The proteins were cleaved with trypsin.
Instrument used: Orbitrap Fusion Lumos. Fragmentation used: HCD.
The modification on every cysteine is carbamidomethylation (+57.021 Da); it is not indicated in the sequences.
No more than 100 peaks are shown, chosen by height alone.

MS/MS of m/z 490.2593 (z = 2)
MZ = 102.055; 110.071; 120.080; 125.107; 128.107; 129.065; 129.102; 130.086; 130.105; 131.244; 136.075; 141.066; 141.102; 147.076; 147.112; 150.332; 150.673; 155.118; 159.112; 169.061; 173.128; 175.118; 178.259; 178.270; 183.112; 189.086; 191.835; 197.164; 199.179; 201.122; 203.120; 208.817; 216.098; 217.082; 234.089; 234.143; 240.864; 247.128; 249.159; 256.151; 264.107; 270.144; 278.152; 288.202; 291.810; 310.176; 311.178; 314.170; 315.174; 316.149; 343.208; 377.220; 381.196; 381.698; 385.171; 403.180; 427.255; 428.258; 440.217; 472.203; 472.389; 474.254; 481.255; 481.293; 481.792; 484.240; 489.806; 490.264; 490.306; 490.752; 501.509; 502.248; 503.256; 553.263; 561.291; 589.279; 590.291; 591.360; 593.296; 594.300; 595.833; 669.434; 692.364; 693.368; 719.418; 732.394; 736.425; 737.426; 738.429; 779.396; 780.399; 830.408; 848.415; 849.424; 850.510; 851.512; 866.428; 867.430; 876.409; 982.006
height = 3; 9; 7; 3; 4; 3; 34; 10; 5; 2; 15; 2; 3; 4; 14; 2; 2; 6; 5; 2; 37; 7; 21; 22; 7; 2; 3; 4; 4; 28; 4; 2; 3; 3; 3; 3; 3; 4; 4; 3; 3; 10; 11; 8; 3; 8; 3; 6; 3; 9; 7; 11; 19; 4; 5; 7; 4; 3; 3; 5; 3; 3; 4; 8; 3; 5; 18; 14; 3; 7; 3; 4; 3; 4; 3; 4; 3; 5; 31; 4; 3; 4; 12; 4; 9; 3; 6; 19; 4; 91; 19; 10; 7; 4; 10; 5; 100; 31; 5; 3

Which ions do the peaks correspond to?
mz,ion
147.112,y1 +K
278.152,y2 +M
377.220,y3 +V
593.296,y5 +SE
692.364,y6 +V
779.396,y7 +S
866.428,y8 +S
201.122,b2 +IS
474.254,b5 +SVS
129.102,y1-18
130.086,y1-17
381.196,y7-18^2+
848.415,y8-18
183.112,b2-18
270.144,b3-18
173.128,a2
481.255,precursor-18^2+
189.086,int. SE-28
217.082,int. SE
316.149,int. VSE
403.180,int. SVSE
102.055,immonium E
130.105,y1-18 iso1
381.698,y7-18^2+ iso1
594.300,y5 iso1
693.368,y6 iso1
780.399,y7 iso1
849.424,y8-18 iso1
867.430,y8 iso1

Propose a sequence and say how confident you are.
{"ISSVSEVMK": "99%"}

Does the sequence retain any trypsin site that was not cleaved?
No site was missed.

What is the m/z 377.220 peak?
At m/z 377.220: y3, corresponding to the last 3 residues (VMK), charge 1+.

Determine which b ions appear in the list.
b2 and b5.